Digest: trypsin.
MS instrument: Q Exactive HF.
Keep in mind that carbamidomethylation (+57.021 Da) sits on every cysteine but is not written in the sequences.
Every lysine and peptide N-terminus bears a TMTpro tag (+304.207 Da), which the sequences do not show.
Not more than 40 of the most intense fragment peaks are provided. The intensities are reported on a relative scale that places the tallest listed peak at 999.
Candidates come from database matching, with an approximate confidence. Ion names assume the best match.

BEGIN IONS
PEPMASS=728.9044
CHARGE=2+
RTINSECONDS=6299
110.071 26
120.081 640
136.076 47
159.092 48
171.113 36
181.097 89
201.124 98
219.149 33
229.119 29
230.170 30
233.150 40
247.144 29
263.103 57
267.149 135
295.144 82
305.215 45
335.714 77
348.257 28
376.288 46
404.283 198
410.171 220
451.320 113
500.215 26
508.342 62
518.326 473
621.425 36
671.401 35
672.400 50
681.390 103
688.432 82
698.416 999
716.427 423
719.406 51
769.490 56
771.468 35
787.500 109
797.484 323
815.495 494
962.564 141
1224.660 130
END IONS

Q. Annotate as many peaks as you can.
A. 698.42: b4-H2O, 120.08: imm(F), 815.50: b5, 518.33: b2, 716.43: b4, 797.48: b5-H2O, 410.17: int FFD, 404.28: b1, 962.56: b6, 267.15: int FF-CO, 1224.66: b8, 787.50: a5, 201.12: int TV, 688.43: a4, 295.14: int FF, 263.10: int FD, 376.29: a1, 305.22: intact tag, 233.15: y2, 219.15: int VF-CO, 229.12: int DI, 247.14: int VF

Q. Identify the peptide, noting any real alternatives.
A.
1. VNPTVFFDIT: 99%